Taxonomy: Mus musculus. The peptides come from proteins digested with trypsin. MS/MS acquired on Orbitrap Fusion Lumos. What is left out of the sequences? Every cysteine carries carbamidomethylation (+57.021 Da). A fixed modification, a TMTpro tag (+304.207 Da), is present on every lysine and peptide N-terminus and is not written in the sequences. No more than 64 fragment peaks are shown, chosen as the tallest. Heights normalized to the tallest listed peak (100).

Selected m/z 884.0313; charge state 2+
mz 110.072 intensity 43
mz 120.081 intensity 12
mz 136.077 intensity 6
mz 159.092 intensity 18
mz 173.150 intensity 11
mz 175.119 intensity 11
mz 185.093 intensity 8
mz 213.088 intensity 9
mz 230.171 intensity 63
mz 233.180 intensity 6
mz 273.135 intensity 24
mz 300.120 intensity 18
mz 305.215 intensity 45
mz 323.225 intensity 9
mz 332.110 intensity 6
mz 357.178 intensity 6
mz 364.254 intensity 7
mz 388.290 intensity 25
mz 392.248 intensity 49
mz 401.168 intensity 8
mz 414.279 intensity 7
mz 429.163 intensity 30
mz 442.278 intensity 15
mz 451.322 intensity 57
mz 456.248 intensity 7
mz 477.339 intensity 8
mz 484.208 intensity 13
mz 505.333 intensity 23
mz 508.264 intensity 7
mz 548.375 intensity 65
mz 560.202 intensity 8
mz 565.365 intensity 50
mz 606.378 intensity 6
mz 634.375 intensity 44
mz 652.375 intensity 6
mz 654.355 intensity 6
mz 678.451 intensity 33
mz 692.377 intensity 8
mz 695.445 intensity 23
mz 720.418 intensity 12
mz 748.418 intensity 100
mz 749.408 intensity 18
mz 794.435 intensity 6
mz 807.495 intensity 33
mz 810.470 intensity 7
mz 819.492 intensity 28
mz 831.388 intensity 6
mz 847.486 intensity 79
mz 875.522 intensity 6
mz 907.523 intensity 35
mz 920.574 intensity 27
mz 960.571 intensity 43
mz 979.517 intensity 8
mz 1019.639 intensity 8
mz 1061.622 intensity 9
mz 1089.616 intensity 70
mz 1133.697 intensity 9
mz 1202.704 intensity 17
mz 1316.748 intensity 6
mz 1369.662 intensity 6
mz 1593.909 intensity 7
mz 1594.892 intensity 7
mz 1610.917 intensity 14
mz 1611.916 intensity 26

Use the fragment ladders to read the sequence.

Precursor: m/z 884.0313; charge: 2+; neutral mass: 1766.048 Da.

Beginning at water plus a proton (19.018), read the y ions from the C-terminus:
y1 451.322: +432.304 = K(+304.21)
y2 565.365: +114.043 = N
y3 678.451: +113.086 = L/I
y4 807.495: +129.044 = E
y5 920.574: +113.079 = L/I
y6 1019.639: +99.065 = V
y7 1133.697: +114.058 = N
Final y -> MH+: 633.36 = an unread stretch

Series: b; read from: N-terminus; start: a proton (1.007):
b1 392.248: +391.241 = S with the terminal +304.21
b2 505.333: +113.085 = L/I
b3 634.375: +129.042 = E
b4 748.418: +114.043 = N
b5 847.486: +99.068 = V
b6 960.571: +113.085 = L/I
b7 1089.616: +129.045 = E
b8 1202.704: +113.088 = L/I
b9 1316.748: +114.044 = N
From the last b ion to the whole peptide (MH+, less water): 432.30 = K(+304.21)

Match: SLENVLEINK, calculated mass 1766.043 Da. The mass differences alone cannot distinguish L from I.

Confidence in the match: 0.99
Peak assignments: b4 = 748.418; b5 = 847.486; b7 = 1089.616; y1 = 451.322; y2 = 565.365; b1 = 392.248; tag ion = 305.215; b3 = 634.375; b6 = 960.571; y4 = 807.495; y3 = 678.451; a5 = 819.492; y5 = 920.574; b2 = 505.333; b8 = 1202.704; a7 = 1061.622; y7 = 1133.697; y6 = 1019.639; a2 = 477.339; a1 = 364.254; int(LENV) = 456.248; precursor-NH3²⁺ = 875.522; b9 = 1316.748; int(LEN) = 357.178; a3 = 606.378